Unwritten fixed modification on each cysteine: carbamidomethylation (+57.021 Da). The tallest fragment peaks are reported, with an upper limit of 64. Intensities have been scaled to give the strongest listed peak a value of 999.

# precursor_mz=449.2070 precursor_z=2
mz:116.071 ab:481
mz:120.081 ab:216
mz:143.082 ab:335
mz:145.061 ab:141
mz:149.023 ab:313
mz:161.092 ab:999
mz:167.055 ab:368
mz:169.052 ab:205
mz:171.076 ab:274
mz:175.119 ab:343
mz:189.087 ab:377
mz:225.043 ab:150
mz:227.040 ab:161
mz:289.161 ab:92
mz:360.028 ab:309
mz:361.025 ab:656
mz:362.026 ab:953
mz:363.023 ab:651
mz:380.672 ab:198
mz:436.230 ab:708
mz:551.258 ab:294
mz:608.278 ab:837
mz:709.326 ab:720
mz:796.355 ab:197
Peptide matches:
1. TSTGDFNR (almost certain, 99%)
PTMs: none | Theoretical neutral mass: 896.3988 Da | Matched intensity: 51% | Cleavages seen: 7 of 7 | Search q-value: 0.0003 | Protein: Thrombospondin-4 (THBS4, F7E0P3) | Taxon: Equus caballus | Peptide ends: one end was not made by the enzyme
Identified fragments: imm. F 120.08, a2 161.09, b2-18 171.08, y1 175.12, b2 189.09, y2 289.16, y3 436.23, y4 551.26, y5 608.28, y6 709.33, y7 796.36

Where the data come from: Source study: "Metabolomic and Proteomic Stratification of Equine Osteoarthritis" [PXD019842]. The sample derives from Equus caballus. The sample: material: synovial fluid; extract: ProteoMiner depleted. enzyme=trypsin. Mass spectrometer used: Q Exactive.